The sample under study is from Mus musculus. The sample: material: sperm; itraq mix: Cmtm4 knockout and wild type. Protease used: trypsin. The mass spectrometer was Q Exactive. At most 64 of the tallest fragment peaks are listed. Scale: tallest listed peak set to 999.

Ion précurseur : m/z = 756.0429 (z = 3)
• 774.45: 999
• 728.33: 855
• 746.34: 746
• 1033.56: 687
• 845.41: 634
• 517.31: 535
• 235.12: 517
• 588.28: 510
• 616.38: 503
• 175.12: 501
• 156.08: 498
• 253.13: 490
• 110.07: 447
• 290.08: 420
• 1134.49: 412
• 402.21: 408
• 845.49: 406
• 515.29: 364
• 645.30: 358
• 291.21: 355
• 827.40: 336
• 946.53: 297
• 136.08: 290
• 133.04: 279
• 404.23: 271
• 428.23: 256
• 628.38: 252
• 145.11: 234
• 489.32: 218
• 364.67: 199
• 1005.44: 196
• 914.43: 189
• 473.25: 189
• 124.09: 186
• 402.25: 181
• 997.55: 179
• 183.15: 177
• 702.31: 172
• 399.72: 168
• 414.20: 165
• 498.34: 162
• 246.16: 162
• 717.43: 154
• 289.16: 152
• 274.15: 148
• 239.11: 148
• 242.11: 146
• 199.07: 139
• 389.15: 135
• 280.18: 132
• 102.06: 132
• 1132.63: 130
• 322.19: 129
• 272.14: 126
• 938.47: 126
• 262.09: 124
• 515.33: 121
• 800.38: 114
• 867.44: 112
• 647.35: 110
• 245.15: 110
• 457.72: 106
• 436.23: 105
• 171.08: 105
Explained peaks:
ion	m/z
y1 +R	175.12
y2 +N	289.16
y3 +L	402.25
y4 +L	515.33
y5 +T	616.38
y6 +T	717.43
y7 +G	774.45
y8 +A	845.49
y9 +T	946.53
y10 +S	1033.56
y11 +V	1132.63
b3 +[iTRAQ4plex]-AGE	402.21
b4 +A	473.25
b5 +D	588.28
b6 +G	645.30
b7 +T	746.34
b8 +V	845.41
b9 +C[Carbamidomethyl]	1005.44
b10 +E	1134.49
y2-NH3	272.14
b7-H2O	728.33
b8-H2O	827.40
internal C[Carbamidomethyl]E-CO	262.09
internal C[Carbamidomethyl]E	290.08
internal VC[Carbamidomethyl]E	389.15
E immonium	102.06
C(cam) immonium	133.04
intact tag	145.11
Potential peptides:
- [iTRAQ4plex]-AGEADGTVC[Carbamidomethyl]EVSTAGTTLLNR - 99%
Chemical formula: C89[13C]3H156N27[15N]O36S; Cleavages seen: 18 of 20; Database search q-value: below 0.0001; Organism: Mus musculus; Order taken from the database: A1-E3